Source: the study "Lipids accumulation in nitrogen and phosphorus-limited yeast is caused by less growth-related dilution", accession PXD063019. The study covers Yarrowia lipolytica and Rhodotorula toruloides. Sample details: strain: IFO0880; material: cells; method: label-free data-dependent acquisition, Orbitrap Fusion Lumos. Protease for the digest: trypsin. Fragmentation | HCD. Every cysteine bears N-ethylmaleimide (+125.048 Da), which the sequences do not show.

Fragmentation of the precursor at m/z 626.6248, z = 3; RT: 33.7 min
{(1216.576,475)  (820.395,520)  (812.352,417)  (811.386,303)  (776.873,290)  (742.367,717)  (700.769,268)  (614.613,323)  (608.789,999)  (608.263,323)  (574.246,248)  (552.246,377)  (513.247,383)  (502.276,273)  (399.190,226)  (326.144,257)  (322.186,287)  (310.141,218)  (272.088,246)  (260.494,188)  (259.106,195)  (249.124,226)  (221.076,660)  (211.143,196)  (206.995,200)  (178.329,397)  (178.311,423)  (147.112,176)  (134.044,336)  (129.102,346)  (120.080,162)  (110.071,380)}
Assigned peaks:
110.071 → imm H
134.044 → y1
211.143 → internal IP
221.076 → y2
326.144 → b3
502.276 → internal PGHIP
552.246 → b11++
608.789 → b12++
742.367 → b15++
776.873 → y16++
812.352 → b8
820.395 → b17-H2O++
1216.576 → b12
Putative peptide: TSHATGEQPGHIPLGSSSD
Estimated confidence: 0.90
PTMs: none
Precursor mass error: -1.4 ppm
Matched intensity: 53%
Backbone bonds with an ion: 7 of 18
Source protein: 28 kDa ribonucleo protein (FGENESH: predicted gene_5.186, A0A0K3CE30)
Protein positions: 36-54
Neutral mass: 1876.853 Da
Peptide ends: one end was not made by the enzyme